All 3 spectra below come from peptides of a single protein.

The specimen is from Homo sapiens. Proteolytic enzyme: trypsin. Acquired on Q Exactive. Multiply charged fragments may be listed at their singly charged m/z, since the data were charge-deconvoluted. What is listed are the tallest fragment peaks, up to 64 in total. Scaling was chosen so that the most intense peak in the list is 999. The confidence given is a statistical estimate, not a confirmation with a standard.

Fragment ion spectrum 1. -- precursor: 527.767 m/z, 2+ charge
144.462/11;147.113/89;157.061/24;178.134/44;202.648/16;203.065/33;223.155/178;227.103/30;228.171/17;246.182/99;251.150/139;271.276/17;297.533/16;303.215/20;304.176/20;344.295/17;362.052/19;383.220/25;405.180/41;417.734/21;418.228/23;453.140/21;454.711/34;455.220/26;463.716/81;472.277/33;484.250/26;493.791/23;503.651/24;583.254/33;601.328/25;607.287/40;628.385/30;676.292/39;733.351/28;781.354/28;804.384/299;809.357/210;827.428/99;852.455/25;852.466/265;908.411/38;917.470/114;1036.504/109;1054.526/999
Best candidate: SDSHRPEVK
Conf.: 99%
Peaks accounted for:
* 1054.526 = precursor
* 852.466 = y7
* 809.357 = b7
* 246.182 = y2
* 147.113 = y1
* 405.180 = b7^2+
* 908.411 = b8
* 454.711 = b8^2+
* 583.254 = b5
* 472.277 = y4
* 203.065 = b2
* 628.385 = y5
* 781.354 = a7
* 484.250 = y8^2+
* 383.220 = y6^2+
* 418.228 = y7-17^2+
* 417.734 = y7-18^2+
* 228.171 = y2-18

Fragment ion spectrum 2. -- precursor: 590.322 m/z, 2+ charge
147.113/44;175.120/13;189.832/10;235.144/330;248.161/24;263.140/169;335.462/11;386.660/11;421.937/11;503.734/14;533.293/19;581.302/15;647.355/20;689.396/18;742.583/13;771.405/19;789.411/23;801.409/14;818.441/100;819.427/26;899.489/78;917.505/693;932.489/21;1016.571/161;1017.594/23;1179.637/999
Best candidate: YVVERPSTTK
Conf.: 99%
Peaks accounted for:
* 1179.637 = precursor
* 917.505 = y8
* 235.144 = a2
* 263.140 = b2
* 1016.571 = y9
* 818.441 = y7
* 899.489 = y8-18
* 147.113 = y1
* 248.161 = y2
* 932.489 = b8
* 647.355 = b5
* 533.293 = y5
* 689.396 = y6
* 801.409 = y7-17

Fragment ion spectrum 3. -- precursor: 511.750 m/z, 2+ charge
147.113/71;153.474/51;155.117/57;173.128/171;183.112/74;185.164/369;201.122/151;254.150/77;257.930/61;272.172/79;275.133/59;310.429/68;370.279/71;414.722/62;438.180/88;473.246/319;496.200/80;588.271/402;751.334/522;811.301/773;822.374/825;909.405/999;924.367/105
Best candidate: LSAYDNSPR
Conf.: 99%
Peaks accounted for:
* 909.405 = y8
* 822.374 = y7
* 751.334 = b7
* 588.271 = y5
* 473.246 = y4
* 173.128 = a2
* 201.122 = b2
* 272.172 = y2
* 254.150 = b3-18
* 183.112 = b2-18

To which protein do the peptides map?
Bcl-2-associated transcription factor 1 (BCLAF1, Q9NYF8).

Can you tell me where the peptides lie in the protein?
LSAYDNSPR (216-224), YVVERPSTTK (466-475), SDSHRPEVK (540-548).

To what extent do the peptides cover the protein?
Of 920 residues, they cover 28 (3%).